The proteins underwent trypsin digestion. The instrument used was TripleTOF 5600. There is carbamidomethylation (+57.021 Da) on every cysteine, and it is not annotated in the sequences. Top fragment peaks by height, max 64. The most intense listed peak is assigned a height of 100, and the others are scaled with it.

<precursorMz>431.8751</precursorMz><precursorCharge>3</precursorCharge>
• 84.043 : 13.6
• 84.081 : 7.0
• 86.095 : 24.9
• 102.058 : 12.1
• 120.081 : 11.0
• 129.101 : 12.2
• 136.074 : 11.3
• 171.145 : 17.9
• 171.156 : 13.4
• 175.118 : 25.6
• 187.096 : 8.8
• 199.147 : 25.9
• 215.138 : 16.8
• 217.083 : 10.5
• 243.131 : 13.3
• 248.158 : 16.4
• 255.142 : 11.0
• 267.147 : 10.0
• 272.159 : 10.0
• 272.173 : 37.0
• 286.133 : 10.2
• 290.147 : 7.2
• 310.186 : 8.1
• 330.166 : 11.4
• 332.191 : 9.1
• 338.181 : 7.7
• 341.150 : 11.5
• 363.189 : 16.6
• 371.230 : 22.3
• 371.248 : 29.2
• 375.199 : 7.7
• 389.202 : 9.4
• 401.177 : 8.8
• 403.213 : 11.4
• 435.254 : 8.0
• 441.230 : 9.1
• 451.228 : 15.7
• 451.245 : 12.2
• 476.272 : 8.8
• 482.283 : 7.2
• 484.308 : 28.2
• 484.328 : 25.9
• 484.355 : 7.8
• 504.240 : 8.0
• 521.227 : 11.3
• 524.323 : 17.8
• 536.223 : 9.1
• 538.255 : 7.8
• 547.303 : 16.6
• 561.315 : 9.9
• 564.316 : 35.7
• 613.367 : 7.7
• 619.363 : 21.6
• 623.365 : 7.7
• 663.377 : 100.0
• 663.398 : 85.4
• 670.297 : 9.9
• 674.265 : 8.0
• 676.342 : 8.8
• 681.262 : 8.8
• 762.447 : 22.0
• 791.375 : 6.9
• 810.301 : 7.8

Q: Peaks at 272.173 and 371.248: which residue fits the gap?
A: Difference 99.075, in line with valine (V) (residue mass 99.068).

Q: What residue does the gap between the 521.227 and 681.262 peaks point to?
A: It works out to 160.035, which fits cysteine (C) with carbamidomethylation (residue mass 160.031).

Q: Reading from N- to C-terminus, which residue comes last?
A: R, arginine.

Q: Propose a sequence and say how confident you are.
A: IEYDCELVPR [secure]

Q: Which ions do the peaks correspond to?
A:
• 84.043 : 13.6 ?
• 84.081 : 7.0 ?
• 86.095 : 24.9 imm L/I
• 102.058 : 12.1 ?
• 120.081 : 11.0 ?
• 129.101 : 12.2 ?
• 136.074 : 11.3 imm Y
• 171.145 : 17.9 ?
• 171.156 : 13.4 ?
• 175.118 : 25.6 y1
• 187.096 : 8.8 ?
• 199.147 : 25.9 ?
• 215.138 : 16.8 a2
• 217.083 : 10.5 ?
• 243.131 : 13.3 b2
• 248.158 : 16.4 ?
• 255.142 : 11.0 y2-NH3
• 267.147 : 10.0 ?
• 272.159 : 10.0 ?
• 272.173 : 37.0 y2
• 286.133 : 10.2 ?
• 290.147 : 7.2 ?
• 310.186 : 8.1 ?
• 330.166 : 11.4 ?
• 332.191 : 9.1 ?
• 338.181 : 7.7 ?
• 341.150 : 11.5 ?
• 363.189 : 16.6 ?
• 371.230 : 22.3 ?
• 371.248 : 29.2 y3
• 375.199 : 7.7 ?
• 389.202 : 9.4 ?
• 401.177 : 8.8 ?
• 403.213 : 11.4 ?
• 435.254 : 8.0 ?
• 441.230 : 9.1 ?
• 451.228 : 15.7 ?
• 451.245 : 12.2 ?
• 476.272 : 8.8 ?
• 482.283 : 7.2 ?
• 484.308 : 28.2 ?
• 484.328 : 25.9 y4
• 484.355 : 7.8 ?
• 504.240 : 8.0 ?
• 521.227 : 11.3 b4
• 524.323 : 17.8 ?
• 536.223 : 9.1 ?
• 538.255 : 7.8 ?
• 547.303 : 16.6 ?
• 561.315 : 9.9 ?
• 564.316 : 35.7 ?
• 613.367 : 7.7 y5
• 619.363 : 21.6 ?
• 623.365 : 7.7 ?
• 663.377 : 100.0 ?
• 663.398 : 85.4 ?
• 670.297 : 9.9 ?
• 674.265 : 8.0 ?
• 676.342 : 8.8 ?
• 681.262 : 8.8 b5
• 762.447 : 22.0 ?
• 791.375 : 6.9 ?
• 810.301 : 7.8 b6

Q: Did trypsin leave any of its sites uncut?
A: No missed cleavages.

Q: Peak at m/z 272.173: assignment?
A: The ion y2 accounts for m/z 272.173: the last 2 residues (PR), charge 1+.